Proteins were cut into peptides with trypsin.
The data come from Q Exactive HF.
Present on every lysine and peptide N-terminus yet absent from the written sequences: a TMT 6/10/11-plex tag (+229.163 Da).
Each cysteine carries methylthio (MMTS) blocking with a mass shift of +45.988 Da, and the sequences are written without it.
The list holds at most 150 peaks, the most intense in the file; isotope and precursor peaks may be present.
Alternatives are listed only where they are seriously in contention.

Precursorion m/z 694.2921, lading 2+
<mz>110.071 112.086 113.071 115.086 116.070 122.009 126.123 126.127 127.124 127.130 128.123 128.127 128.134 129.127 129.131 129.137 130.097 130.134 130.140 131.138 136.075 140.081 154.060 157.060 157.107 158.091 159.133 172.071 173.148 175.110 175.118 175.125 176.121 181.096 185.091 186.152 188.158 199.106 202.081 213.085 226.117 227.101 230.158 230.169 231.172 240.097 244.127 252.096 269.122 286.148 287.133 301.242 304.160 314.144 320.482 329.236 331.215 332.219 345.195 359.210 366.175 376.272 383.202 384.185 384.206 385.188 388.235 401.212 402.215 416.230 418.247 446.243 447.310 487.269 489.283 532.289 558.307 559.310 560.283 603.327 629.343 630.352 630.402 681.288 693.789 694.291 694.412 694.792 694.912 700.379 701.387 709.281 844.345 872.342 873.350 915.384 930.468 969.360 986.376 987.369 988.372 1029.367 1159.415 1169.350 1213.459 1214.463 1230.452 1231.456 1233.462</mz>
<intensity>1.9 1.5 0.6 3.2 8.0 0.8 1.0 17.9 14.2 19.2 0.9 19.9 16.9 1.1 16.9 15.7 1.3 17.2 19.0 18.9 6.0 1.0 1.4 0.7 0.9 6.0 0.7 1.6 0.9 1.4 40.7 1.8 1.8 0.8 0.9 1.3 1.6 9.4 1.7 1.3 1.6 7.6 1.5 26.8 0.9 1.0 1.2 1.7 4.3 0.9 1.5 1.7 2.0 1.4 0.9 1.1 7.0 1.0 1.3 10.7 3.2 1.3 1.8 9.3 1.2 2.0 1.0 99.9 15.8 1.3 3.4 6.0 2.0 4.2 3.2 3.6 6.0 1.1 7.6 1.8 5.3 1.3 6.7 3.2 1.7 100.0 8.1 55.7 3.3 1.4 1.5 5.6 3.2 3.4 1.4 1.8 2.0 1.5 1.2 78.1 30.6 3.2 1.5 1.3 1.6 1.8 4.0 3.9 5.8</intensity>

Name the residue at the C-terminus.
It is arginine (R).

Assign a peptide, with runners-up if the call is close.
ESNCYDPER
Estimated probability: 0.99
Lower-ranked matches: n/a

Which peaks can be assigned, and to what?
112.09: imm R-NH3
126.12: tag reporter
126.13: tag reporter
127.12: tag reporter
127.13: tag reporter
128.12: tag reporter
128.13: tag reporter
128.13: tag reporter
129.13: tag reporter
129.13: tag reporter
129.14: tag reporter
130.13: tag reporter
130.14: tag reporter
131.14: tag reporter
136.08: imm Y
157.11: y1-H2O
158.09: y1-NH3
175.12: y1
176.12: y1 isotope
185.09: internal-DP-CO
199.11: internal-PE-CO
202.08: internal-SN
213.09: internal-DP
227.10: internal-PE
230.17: intact tag
231.17: intact tag isotope
286.15: y2-H2O
287.13: y2-NH3
304.16: y2
331.22: a1
332.22: a1 isotope
359.21: b1
383.20: y3-H2O
384.19: y3-NH3
385.19: y3-NH3 isotope
401.21: y3
402.22: y3 isotope
418.25: a2
446.24: b2
532.29: a3
560.28: b3
681.29: a4
694.29: precursor^2+
694.79: precursor^2+ isotope
709.28: b4
844.35: a5
872.34: b5
873.35: b5 isotope
969.36: b6-H2O
987.37: b6
988.37: b6 isotope
1029.37: y8
1213.46: b8
1214.46: b8 isotope

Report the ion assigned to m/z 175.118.
For m/z 175.118, the assignment is y1: the last residue (R), charge 1+.

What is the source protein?
Clathrin heavy chain 1 (Cltc, Q68FD5, Mus musculus), residues 750 to 758; the same sequence is also encoded elsewhere (other genes: 2).

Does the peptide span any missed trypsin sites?
It has none.